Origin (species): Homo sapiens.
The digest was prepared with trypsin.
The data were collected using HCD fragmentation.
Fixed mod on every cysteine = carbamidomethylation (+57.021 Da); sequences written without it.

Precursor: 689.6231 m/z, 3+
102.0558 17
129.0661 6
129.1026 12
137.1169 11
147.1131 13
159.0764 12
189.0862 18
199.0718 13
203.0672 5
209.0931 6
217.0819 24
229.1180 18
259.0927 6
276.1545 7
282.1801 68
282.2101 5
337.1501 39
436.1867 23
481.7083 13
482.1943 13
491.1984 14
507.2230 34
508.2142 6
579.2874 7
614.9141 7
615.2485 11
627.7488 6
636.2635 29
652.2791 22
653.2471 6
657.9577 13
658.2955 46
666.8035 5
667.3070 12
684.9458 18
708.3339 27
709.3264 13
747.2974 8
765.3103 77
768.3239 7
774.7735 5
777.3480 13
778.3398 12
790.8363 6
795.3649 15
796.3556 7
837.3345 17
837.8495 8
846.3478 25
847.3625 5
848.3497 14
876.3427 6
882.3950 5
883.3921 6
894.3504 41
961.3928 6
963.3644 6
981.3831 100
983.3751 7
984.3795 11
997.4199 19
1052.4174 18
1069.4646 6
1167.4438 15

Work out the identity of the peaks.
a1 (102.0558) | y1-H2O (129.1026) | y1 (147.1131) | AS internal (159.0764) | ES-CO internal (189.0862) | ES-H2O internal (199.0718) | SN[Deamidated] internal (203.0672) | b2-H2O (209.0931) | ES internal (217.0819) | EE internal (259.0927) | y2 (276.1545) | b3-H2O (337.1501) | y3 (436.1867) | y8-H2O++ (482.1943) | y8++ (491.1984) | y4 (507.2230) | b9++ (508.2142) | b5-H2O (579.2874) | y11++ (627.7488) | y5 (636.2635) | b6-H2O (708.3339) | b6-NH3 (709.3264) | y6-H2O (747.2974) | y6 (765.3103) | b7-H2O (795.3649) | b7-NH3 (796.3556) | y7-H2O (876.3427) | b8-H2O (882.3950) | b8-NH3 (883.3921) | y7 (894.3504) | y8-H2O (963.3644) | y8 (981.3831) | b9-H2O (997.4199) | y9 (1052.4174) | y10 (1167.4438)

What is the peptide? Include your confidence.
* EPQKNESSN[Deamidated]ASEEEACEK (99%)

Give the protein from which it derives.
Ran-binding protein 3 (RANBP3, Q9H6Z4), residues 234 to 251.

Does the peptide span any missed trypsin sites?
1 left uncut: after K4.